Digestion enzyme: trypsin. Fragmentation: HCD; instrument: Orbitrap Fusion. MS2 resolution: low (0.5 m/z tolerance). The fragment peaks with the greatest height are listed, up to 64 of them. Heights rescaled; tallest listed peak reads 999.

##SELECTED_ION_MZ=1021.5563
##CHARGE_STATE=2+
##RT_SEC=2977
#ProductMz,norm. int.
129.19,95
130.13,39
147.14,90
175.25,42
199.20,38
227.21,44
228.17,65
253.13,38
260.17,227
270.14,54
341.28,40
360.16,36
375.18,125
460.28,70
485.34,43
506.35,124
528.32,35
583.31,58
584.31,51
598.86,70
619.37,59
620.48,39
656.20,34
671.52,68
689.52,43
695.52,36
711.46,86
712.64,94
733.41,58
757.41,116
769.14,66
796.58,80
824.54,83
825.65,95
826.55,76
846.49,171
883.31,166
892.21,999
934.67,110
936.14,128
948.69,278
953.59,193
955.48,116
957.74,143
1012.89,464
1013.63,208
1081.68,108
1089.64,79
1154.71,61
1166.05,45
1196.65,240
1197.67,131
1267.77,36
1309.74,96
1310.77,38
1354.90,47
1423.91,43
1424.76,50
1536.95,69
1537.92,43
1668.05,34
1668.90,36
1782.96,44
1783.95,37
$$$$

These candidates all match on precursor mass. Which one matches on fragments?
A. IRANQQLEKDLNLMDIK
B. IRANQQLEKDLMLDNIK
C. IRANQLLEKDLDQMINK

The answer is A, IRANQQLEKDLNLMDIK. Matched fragment ions of the b and y series: 26 for A, 19 for B and 8 for C.

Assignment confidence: confident, 99%
Marked peaks: 892.21 = b15(2+), 1012.89 = precursor-H2O(2+), 948.69 = b16(2+), 1196.65 = b10, 260.17 = y2, 953.59 = b8, 846.49 = y7, 1197.67 = b10 M+1, 375.18 = y3, 506.35 = y4, 1081.68 = b9, 1309.74 = b11, 129.19 = y1-H2O, 825.65 = b14-H2O(2+), 712.64 = b12(2+), 147.14 = y1, 711.46 = b6, 824.54 = b7, 796.58 = a7, 1089.64 = y9, 598.86 = b10(2+), 1536.95 = b13, 619.37 = y5, 583.31 = b5, 733.41 = y6, 270.14 = b2, 1782.96 = b15, 1537.92 = b13 M+1, 1423.91 = b12, 341.28 = b3, 253.13 = b2-NH3, 1310.77 = b11 M+1, 1783.95 = b15 M+1, 1668.90 = b14 M+1, 1668.05 = b14